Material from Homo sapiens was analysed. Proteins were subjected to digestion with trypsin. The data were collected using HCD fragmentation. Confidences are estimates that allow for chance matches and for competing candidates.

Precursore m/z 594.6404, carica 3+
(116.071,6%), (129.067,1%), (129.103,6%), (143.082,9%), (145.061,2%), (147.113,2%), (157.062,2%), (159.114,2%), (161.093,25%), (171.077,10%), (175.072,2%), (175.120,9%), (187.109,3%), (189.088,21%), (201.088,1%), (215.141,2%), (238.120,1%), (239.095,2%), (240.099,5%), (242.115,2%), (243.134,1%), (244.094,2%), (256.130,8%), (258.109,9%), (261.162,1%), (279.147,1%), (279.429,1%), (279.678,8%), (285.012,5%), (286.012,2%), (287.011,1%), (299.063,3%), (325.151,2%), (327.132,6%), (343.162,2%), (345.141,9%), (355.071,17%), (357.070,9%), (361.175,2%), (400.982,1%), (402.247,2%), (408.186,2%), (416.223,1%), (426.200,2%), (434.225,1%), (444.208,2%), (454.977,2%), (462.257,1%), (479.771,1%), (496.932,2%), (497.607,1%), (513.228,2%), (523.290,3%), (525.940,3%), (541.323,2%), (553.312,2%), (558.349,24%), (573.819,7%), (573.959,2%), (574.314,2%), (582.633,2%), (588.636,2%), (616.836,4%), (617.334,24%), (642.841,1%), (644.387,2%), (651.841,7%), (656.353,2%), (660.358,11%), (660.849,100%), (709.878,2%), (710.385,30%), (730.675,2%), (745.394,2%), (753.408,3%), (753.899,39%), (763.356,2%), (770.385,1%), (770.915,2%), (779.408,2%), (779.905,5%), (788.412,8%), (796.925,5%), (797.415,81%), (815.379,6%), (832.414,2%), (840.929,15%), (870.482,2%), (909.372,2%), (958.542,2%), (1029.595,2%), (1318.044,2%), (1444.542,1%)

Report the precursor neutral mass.
1780.899 Da, found by subtracting 1.00728 from the m/z and multiplying the difference by 3.

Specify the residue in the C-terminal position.
Arginine, symbol R.

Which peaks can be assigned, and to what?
{"int. SS-H2O": 157.062, "int. SV-CO": 159.114, "a2": 161.093, "b2-H2O": 171.077, "int. SS": 175.072, "y1": 175.120, "int. SV": 187.109, "b2": 189.088, "int. TI": 215.141, "b3-H2O": 258.109, "y5++": 279.678, "int. IN[+0.9840]GG": 343.162, "b4-H2O": 345.141, "int. SSSV": 361.175, "b5-H2O": 444.208, "y10++": 523.290, "y5-NH3": 541.323, "y5": 558.349, "y11++": 573.819, "precursor-H2O+++": 588.636, "y12++": 617.334, "y13-H2O++": 651.841, "y6-NH3": 656.353, "y13++": 660.849, "y14++": 710.385, "y15-NH3++": 745.394, "y15++": 753.899, "y16-H2O++": 788.412, "y16++": 797.415, "y17-NH3++": 832.414, "y17++": 840.929, "y8-NH3": 870.482, "y9": 958.542}

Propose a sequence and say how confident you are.
TSSSVSSTSATIN[+0.9840]GGLRR (secure)

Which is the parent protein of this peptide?
Villin-like protein (VILL, O15195), residues 781 to 798.

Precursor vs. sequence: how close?
Using the theoretical m/z of 594.6378, one obtains an error of +4.4 ppm.

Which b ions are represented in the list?
b2.